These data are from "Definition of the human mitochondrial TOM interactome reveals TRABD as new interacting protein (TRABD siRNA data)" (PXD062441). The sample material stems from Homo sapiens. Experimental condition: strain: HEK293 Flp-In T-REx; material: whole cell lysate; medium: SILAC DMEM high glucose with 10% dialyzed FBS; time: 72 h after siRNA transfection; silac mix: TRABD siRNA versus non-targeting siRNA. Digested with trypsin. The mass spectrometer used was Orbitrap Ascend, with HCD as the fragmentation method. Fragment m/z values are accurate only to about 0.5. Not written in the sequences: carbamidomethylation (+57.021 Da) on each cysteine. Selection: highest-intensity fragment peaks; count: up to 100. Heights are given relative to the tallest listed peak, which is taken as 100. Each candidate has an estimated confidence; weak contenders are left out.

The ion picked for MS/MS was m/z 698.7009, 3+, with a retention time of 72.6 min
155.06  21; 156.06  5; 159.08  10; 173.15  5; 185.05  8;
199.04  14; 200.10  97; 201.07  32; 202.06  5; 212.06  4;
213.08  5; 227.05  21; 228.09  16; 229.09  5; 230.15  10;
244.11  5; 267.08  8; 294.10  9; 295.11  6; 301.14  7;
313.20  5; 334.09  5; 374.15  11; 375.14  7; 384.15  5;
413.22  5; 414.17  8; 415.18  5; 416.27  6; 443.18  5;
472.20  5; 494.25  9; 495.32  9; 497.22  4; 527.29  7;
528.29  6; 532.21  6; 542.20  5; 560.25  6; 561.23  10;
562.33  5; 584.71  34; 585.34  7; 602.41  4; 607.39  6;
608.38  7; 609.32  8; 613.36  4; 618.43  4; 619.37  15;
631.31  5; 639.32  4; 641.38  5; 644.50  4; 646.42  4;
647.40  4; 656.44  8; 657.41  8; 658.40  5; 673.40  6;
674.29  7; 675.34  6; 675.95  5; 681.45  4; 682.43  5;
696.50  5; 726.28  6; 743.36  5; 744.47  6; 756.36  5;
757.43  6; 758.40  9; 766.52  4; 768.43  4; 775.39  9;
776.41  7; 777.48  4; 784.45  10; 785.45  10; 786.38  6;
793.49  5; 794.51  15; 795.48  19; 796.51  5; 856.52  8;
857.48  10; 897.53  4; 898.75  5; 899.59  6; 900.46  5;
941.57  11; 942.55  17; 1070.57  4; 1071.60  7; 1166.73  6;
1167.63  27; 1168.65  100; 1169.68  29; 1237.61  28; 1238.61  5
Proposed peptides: {"ISGWTQALPDMVVSHLFGK[Label:13C(6)15N(2)]": 0.99}
Molecular formula: C90[13C]6H148N22[15N]2O26S
Theoretical neutral mass: 2093.0859 Da
Mass error: -2.4 ppm
Intensity explained: 18%
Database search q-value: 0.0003
Protein match: Protein NDRG1 (NDRG1, Q92597)
Residues: 180-198
Organism: Homo sapiens
Measured neutral mass: 2093.081 Da
Explained peaks: y1 = 155.06 | y2 = 212.06 | y4 = 472.20 | y5 = 609.32 | y6 = 696.50 | y7 = 795.48 | y11 = 1237.61 | y11^2 = 619.37 | y12^2 = 675.95 | y14^2 = 775.39 | b6 = 673.40 | b7 = 744.47 | b8 = 857.48 | b14^2 = 743.36 | b7-H2O = 726.28 | a2 = 173.15 | a3 = 230.15 | W immonium = 159.08 | y7 M+1 = 796.51 | y11 M+1 = 1238.61